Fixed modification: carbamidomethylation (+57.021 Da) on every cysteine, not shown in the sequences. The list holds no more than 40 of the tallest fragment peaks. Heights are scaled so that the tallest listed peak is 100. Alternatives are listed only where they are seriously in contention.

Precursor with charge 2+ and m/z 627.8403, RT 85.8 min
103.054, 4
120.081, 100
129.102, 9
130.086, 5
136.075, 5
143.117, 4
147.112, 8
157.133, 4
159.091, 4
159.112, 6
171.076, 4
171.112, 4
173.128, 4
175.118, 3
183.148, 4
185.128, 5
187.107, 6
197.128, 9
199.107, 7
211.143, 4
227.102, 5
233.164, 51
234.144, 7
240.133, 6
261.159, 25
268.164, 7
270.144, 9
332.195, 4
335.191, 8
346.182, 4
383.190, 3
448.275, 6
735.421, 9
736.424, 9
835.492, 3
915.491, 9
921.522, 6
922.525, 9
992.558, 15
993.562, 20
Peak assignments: 129.102 [y_1-H2O+], 130.086 [y_1-NH3+], 147.112 [y_1+], 159.091 [immonium W], 183.148 [a_2+], 211.143 [b_2+], 915.491 [y_8+]
Candidates, best first: {"LPEPGLDWSLK": "90%"}
PTMs: none
Molecular formula: C59H91N13O17
Calculated monoisotopic mass: 1253.6656 Da
Explained intensity: 10%
From protein: S1 RNA binding domain containing protein (Bma-let-716, A0A4E9F2K4)
Precursor neutral mass: 1253.666 Da
Order not fixed by the main ion series: L1-P2, P4-L10
Probable second peptide in the scan: FLASVSTVLTSK [z=2] - 234.144 [y_2+], 261.159 [b_2+], 332.195 [b_3+], 335.191 [y_3+], 448.275 [y_4+], 735.421 [y_7+], 921.522 [y_9+], 992.558 [y_10+]

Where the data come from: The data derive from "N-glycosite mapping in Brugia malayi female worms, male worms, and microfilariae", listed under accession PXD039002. Source species: Brugia malayi. Recorded for this sample: material: microfilariae; time: microfilariae; treatment: PNGase F deglycosylation in 18O water; extract: total tryptic peptides (no enrichment). Peptides were generated by digestion with trypsin. For these measurements the instrument was Q Exactive and fragmentation was done by HCD.